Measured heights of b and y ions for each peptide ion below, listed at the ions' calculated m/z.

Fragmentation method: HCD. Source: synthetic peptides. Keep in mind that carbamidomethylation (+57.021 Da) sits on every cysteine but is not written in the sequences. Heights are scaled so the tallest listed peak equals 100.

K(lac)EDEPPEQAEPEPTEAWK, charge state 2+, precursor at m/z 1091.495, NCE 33
147.11 ... 15 y1
330.17 ... 37 b2
333.19 ... 17 y2
404.23 ... 18 y3
445.19 ... 44 b3
533.27 ... 7 y4
574.24 ... 18 b4
731.37 ... 56 y6
804.88 ... 100 y14 2+
957.47 ... 73 y8
1025.44 ... 8 b8
1086.51 ... 14 y9
1157.55 ... 21 y10
1511.70 ... 22 y13
1608.75 ... 59 y14

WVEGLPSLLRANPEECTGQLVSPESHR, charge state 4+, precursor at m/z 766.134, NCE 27
175.12 ... 10 y1
286.15 ... 36 b2
312.18 ... 4 y2
313.16 ... 15 y5 2+
356.67 ... 16 y6 2+
399.21 ... 7 y3
406.21 ... 5 y7 2+
415.20 ... 7 b3
462.75 ... 5 y8 2+
472.22 ... 7 b4
526.78 ... 2 y9 2+
528.25 ... 3 y4
555.29 ... 5 y10 2+
585.30 ... 14 b5
605.81 ... 3 y11 2+
625.31 ... 56 y5
668.87 ... 3 b12 2+
685.83 ... 5 y12 2+
712.34 ... 100 y6
750.35 ... 2 y13 2+
781.92 ... 2 b14 2+
811.41 ... 79 y7
826.41 ... 44 y22 3+
846.44 ... 2 b15 2+
863.40 ... 9 y15 2+
864.11 ... 1 y23 3+
883.11 ... 10 y24 3+
924.49 ... 30 y8
926.13 ... 26 y25 3+
926.46 ... 49 b16 2+
959.15 ... 7 y26 3+
976.98 ... 2 b17 2+
1033.99 ... 3 y18 2+
1069.52 ... 4 b19 2+
1090.53 ... 2 y19 2+
1109.57 ... 15 y10
1126.06 ... 2 b20 2+
1147.07 ... 2 y20 2+
1190.59 ... 2 y21 2+
1210.62 ... 5 y11
1239.11 ... 16 y22 2+
1336.74 ... 2 b12
1370.65 ... 3 y12
1499.69 ... 2 y13
1725.79 ... 1 y15

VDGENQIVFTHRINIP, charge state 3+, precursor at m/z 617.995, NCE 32
215.10 ... 79 b2
272.12 ... 29 b3
375.22 ... 33 y6 2+
401.17 ... 11 b4
425.75 ... 30 y7 2+
499.28 ... 100 y8 2+
515.21 ... 6 b5
548.82 ... 79 y9 2+
605.36 ... 63 y10 2+
612.38 ... 44 y5
643.27 ... 5 b6
669.39 ... 17 y11 2+
726.41 ... 53 y12 2+
749.44 ... 46 y6
790.93 ... 6 y13 2+
819.44 ... 55 y14 2+
850.49 ... 63 y7
868.96 ... 15 b15 2+
876.96 ... 55 y15 2+
997.56 ... 75 y8
1096.63 ... 69 y9
1209.71 ... 21 y10
1337.77 ... 2 y11

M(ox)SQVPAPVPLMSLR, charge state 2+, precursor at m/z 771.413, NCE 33
175.12 ... 6 y1
235.07 ... 7 b2
288.20 ... 1 y2
363.13 ... 32 b3
375.24 ... 1 y3
456.77 ... 1 y8 2+
462.20 ... 7 b4
506.28 ... 1 y4
540.82 ... 1 y10 2+
630.29 ... 1 b6
716.41 ... 8 y6
912.53 ... 12 y8
983.57 ... 3 y9
1080.62 ... 100 y10
1179.69 ... 6 y11
1307.75 ... 1 y12
1367.71 ... 1 b13
1394.78 ... 1 y13

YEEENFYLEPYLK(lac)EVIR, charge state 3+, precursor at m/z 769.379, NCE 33
175.12 ... 22 y1
288.20 ... 10 y2
293.11 ... 14 b2
387.27 ... 7 y3
415.26 ... 3 y6 2+
422.16 ... 6 b3
516.31 ... 22 y4
545.32 ... 31 y8 2+
551.20 ... 3 b4
665.24 ... 6 b5
716.43 ... 38 y5
812.31 ... 15 b6
829.51 ... 43 y6
975.37 ... 8 b7
992.58 ... 23 y7
1089.63 ... 100 y8
1218.67 ... 14 y9
1331.76 ... 5 y10

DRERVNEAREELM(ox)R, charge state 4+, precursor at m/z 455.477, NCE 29
175.12 ... 25 y1
450.22 ... 100 b7 2+
460.73 ... 75 y7 2+
462.22 ... 50 b11 3+
525.26 ... 25 y8 2+
548.93 ... 25 b13 3+